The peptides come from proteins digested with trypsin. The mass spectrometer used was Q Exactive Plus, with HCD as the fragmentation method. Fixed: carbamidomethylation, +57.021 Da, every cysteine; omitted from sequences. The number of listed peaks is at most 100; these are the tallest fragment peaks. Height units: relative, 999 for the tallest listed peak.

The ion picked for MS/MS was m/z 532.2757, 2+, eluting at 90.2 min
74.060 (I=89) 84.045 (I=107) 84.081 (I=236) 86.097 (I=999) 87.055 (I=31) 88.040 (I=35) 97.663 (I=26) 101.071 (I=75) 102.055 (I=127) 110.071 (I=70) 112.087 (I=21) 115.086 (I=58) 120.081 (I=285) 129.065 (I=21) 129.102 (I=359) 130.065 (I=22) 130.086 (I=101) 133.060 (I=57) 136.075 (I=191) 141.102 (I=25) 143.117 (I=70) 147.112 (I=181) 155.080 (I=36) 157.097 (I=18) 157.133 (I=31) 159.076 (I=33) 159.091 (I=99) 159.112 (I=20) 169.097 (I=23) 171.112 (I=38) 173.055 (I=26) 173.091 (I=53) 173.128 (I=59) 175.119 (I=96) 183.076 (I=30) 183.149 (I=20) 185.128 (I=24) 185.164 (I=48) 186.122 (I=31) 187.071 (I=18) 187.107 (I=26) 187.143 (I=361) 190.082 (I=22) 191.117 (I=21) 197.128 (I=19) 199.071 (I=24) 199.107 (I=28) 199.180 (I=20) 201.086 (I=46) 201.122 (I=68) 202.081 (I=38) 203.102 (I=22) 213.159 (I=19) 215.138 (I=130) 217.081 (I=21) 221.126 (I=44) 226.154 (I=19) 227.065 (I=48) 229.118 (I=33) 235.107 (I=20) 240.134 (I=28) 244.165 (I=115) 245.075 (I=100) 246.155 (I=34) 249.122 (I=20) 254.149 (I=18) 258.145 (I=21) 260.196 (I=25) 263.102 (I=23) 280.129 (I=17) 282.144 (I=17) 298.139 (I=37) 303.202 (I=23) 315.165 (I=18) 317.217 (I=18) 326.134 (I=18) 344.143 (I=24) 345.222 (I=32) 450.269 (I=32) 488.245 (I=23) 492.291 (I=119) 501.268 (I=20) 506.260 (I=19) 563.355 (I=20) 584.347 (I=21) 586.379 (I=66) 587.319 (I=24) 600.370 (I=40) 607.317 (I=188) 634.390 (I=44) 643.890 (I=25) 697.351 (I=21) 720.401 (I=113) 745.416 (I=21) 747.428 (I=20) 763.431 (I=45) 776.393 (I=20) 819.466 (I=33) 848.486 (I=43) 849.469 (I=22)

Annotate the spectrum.
147.112: y1 +K, 506.260: y4 +EMV, 607.317: y5 +T, 720.401: y6 +I, 819.466: y7 +V, 245.075: b2 +ED, 344.143: b3 +V, 129.102: y1-H2O, 130.086: y1-NH3, 488.245: y4-H2O, 227.065: b2-H2O, 326.134: b3-H2O, 102.055: a1, 217.081: a2, 74.060: immonium T, 84.045: immonium E-H2O, 84.081: immonium K-NH3, 86.097: immonium L/I, 88.040: immonium D

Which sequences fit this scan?
EDVITEMVK
Match probability: 0.90

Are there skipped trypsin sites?
No site was missed.